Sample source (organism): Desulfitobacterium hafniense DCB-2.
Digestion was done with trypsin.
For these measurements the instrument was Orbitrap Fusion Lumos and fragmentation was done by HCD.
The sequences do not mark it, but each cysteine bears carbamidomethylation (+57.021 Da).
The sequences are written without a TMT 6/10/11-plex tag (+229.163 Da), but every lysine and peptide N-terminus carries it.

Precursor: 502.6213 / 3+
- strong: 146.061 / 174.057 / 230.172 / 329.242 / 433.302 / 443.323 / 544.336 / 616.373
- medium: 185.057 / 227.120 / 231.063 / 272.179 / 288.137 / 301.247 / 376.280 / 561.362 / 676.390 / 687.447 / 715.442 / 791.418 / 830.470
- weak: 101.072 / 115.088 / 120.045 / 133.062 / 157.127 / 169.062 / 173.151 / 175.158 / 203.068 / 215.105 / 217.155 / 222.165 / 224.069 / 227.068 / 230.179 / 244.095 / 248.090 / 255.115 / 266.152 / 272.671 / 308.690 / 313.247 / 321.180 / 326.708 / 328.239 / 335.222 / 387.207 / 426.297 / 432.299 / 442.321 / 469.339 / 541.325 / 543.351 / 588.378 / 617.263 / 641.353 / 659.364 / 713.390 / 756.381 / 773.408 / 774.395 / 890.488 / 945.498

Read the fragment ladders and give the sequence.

For precursor m/z 502.6213 and charge 3+: neutral mass 1504.842 Da.

The y series goes from the C-terminus, and its starting value is water plus a proton (19.018):
y1 376.280: +357.262 = K(+229.16)
y2 433.302: +57.022 = G
y3 561.362: +128.060 = Q
y4 676.390: +115.028 = D
y5 791.418: +115.028 = D
y6 890.488: +99.070 = V
The gap from the last y ion to the whole peptide (MH+) is 615.36, which corresponds to a stretch that the mass alone does not identify

b ladder from the N-terminus, baseline proton = 1.007:
b1 329.242: +328.235 = V with the terminal +229.16
b2 426.297: +97.055 = P
b3 616.373: +190.076 = W(+3.99)
b4 715.442: +99.069 = V
b5 830.470: +115.028 = D
b6 945.498: +115.028 = D
The last b ion falls 542.34 short of MH+ minus water, which corresponds to a stretch that the mass alone does not identify

Result: VPW[Trp->Kynurenin]VDDQGK, 1504.829 Da (calculated).

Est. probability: 0.90
Ions assigned:
376.280,y(1)
433.302,y(2)
217.155,y(2)^2+
561.362,y(3)
676.390,y(4)
791.418,y(5)
890.488,y(6)
329.242,b(1)
426.297,b(2)
616.373,b(3)
715.442,b(4)
830.470,b(5)
945.498,b(6)
543.351,y(3)-H2O
544.336,y(3)-NH3
272.671,y(3)-NH3^2+
659.364,y(4)-NH3
773.408,y(5)-H2O
774.395,y(5)-NH3
387.207,y(5)-H2O^2+
301.247,a(1)
588.378,a(3)
687.447,a(4)
203.068,int. DD-CO
215.105,int. VD
231.063,int. DD
244.095,int. DQ
288.137,int. PW[Trp->Kynurenin]
617.263,int. PW[Trp->Kynurenin]VDD
101.072,immonium Q
230.172,intact tag